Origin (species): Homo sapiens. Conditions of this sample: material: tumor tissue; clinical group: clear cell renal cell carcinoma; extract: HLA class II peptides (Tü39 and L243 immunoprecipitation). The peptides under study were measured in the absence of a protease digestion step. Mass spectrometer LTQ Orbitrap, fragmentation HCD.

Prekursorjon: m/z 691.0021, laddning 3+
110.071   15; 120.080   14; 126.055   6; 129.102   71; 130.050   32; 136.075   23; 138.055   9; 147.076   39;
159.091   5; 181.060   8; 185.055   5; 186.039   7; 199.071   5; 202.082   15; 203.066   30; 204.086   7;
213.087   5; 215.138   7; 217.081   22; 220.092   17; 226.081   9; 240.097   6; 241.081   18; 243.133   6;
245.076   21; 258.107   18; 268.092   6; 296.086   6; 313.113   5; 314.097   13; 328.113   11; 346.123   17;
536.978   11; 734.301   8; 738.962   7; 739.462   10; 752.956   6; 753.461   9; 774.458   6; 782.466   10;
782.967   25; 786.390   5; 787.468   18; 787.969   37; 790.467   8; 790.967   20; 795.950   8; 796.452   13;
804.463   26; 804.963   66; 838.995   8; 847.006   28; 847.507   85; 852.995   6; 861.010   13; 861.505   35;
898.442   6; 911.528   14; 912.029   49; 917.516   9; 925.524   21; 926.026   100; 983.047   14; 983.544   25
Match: DETMKELKAYKSELEEQ
Estimated probability: 90%
Theoretical neutral mass: 2069.9827 Da | Error: +0.9 ppm | Explained intensity: 16% | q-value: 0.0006
Annotation:
147.076	y1+
245.076	b2+
346.123	b3+
734.301	b6+
898.442	b15++
130.050	y1-NH3+
258.107	y2-H2O+
328.113	b3-H2O+
217.081	a2+
136.075	immonium Y